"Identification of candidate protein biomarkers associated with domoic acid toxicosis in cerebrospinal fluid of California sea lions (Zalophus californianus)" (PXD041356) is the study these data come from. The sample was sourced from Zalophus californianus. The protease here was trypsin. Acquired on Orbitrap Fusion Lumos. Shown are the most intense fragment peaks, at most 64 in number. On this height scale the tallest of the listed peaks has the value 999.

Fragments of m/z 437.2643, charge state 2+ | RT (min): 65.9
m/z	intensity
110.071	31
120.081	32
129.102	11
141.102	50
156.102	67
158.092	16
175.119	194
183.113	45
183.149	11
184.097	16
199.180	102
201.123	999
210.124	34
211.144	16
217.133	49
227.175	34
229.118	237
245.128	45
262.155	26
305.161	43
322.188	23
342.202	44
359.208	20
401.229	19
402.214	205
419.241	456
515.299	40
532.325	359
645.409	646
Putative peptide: DIILPFR (confidence 98%)
Elemental formula: C42H68N10O10
Theoretical neutral mass: 872.5120 Da
Order not shown by the fragments: D1-I2
Ions assigned:
- 201.123: a2
- 645.409: y5
- 419.241: y3
- 532.325: y4
- 229.118: b2
- 402.214: y3-NH3
- 175.119: y1
- 199.180: int II-CO
- 217.133: int PF-CO
- 245.128: int PF
- 342.202: b3
- 305.161: y2-NH3
- 515.299: y4-NH3
- 227.175: int II
- 120.081: imm. F
- 322.188: y2
- 401.229: y3-H2O
- 211.144: int LP
- 158.092: y1-NH3
- 183.149: int LP-CO